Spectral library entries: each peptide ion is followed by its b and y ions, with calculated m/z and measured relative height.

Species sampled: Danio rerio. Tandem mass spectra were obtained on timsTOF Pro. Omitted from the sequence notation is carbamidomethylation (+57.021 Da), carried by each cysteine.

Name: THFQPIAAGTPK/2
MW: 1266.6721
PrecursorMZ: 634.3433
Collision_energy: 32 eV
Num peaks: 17
239.114 29 b2
244.166 7 y2
345.213 19 y3
386.182 55 b3
402.235 24 y4
473.272 16 y5
514.241 100 b4
544.309 13 y6
611.294 16 b5
657.393 11 y7
724.378 12 b6
754.446 41 y8
795.415 11 b7
866.452 12 b8
882.504 20 y9
1024.521 25 b10
1029.573 12 y10

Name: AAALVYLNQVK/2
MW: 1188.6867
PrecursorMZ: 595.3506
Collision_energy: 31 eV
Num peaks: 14
214.119 26 b3
246.181 14 y2
327.203 100 b4
374.240 6 y3
426.271 29 b5
488.283 37 y4
589.334 23 b6
601.367 95 y5
702.419 12 b7
764.430 39 y6
863.499 65 y7
944.520 8 b9
976.583 19 y8
1047.620 19 y9

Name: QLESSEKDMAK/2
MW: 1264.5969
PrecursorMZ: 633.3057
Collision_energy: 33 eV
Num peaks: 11
349.190 100 y3
371.193 16 b3
458.225 35 b4
464.217 91 y4
592.312 35 y5
721.355 36 y6
808.387 29 y7
895.419 49 y8
917.421 38 b8
1024.462 25 y9
1137.546 47 y10

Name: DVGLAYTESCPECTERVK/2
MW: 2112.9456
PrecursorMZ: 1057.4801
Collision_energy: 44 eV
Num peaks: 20
272.124 53 b3
385.208 61 b4
402.282 31 y3
456.245 100 b5
531.325 58 y4
619.309 93 b6
632.373 12 y5
720.356 26 b7
792.403 32 y6
849.399 35 b8
921.446 12 y7
936.431 14 b9
1018.499 36 y8
1096.462 43 b10
1178.529 12 y9
1265.561 29 y10
1394.604 14 y11
1482.588 42 b13
1495.652 12 y12
1658.715 50 y13

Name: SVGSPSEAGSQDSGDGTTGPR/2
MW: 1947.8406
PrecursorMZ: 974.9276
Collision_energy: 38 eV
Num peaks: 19
272.172 41 y2
329.193 78 y3
331.161 93 b4
428.214 40 b5
430.241 88 y4
515.246 34 b6
531.289 19 y5
588.310 48 y6
644.289 21 b7
703.337 43 y7
715.326 100 b8
760.358 41 y8
772.347 67 b9
847.390 43 y9
962.417 17 y10
987.438 16 b11
1177.508 22 y12
1305.567 38 y14
1521.641 26 y16

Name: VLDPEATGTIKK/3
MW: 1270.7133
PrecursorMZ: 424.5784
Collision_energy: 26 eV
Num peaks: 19
275.208 13 y2
324.208 12 y6^2+
328.187 16 b3
359.727 2 y7^2+
388.292 7 y3
424.248 4 y8^2+
425.239 7 b4
472.774 100 y9^2+
489.340 7 y4
530.288 19 y10^2+
546.361 36 y5
554.282 8 b5
586.830 5 y11^2+
625.319 9 b6
647.409 23 y6
718.446 45 y7
847.488 37 y8
944.541 13 y9
1059.568 9 y10

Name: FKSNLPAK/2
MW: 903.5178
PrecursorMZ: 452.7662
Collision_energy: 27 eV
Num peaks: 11
218.150 11 y2
276.171 20 b2
315.203 58 y3
363.203 14 b3
428.287 21 y4
477.246 6 b4
542.330 4 y5
590.330 7 b5
629.362 100 y6
757.457 4 y7
758.420 6 b7

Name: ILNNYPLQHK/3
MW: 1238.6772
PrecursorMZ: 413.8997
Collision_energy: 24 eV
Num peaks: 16
227.175 5 b2
263.161 24 y4^2+
284.172 26 y2
341.218 26 b3
393.219 27 y6^2+
412.230 21 y3
455.261 16 b4
507.262 24 y8^2+
525.314 41 y4
547.293 23 b9^2+
618.325 5 b5
622.367 100 y5
715.377 14 b6
785.430 22 y6
899.473 21 y7
1013.516 14 y8

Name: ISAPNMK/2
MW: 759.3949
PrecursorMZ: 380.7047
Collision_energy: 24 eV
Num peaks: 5
278.153 47 y2
392.196 9 y3
489.249 79 y4
560.286 57 y5
647.318 100 y6

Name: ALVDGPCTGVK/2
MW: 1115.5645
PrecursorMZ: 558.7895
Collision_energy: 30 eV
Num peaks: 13
246.181 15 y2
284.197 11 b3
303.203 20 y3
399.224 4 b4
404.250 30 y4
456.245 4 b5
564.281 21 y5
661.334 26 y6
713.329 7 b7
718.355 100 y7
833.382 88 y8
932.451 30 y9
1045.535 3 y10

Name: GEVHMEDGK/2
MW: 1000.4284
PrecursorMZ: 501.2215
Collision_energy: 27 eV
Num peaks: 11
187.071 27 b2
319.161 100 y3
423.199 15 b4
448.204 41 y4
554.239 31 b5
579.244 88 y5
683.282 21 b6
716.303 50 y6
798.309 59 b7
815.372 34 y7
855.330 41 b8

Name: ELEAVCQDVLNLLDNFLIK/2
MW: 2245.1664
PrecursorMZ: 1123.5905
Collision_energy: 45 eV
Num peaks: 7
443.214 100 b4
542.282 25 b5
749.419 51 y6
862.503 52 y7
975.587 52 y8
1044.467 11 b9
1089.630 39 y9

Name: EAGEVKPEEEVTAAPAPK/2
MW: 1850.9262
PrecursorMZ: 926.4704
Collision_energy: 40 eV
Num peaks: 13
244.166 26 y2
315.203 58 y3
387.151 100 b4
412.255 48 y4
483.293 86 y5
486.219 19 b5
554.330 66 y6
614.314 81 b6
711.367 55 b7
969.452 12 b9
1141.573 44 y11
1197.563 12 b11
1238.626 32 y12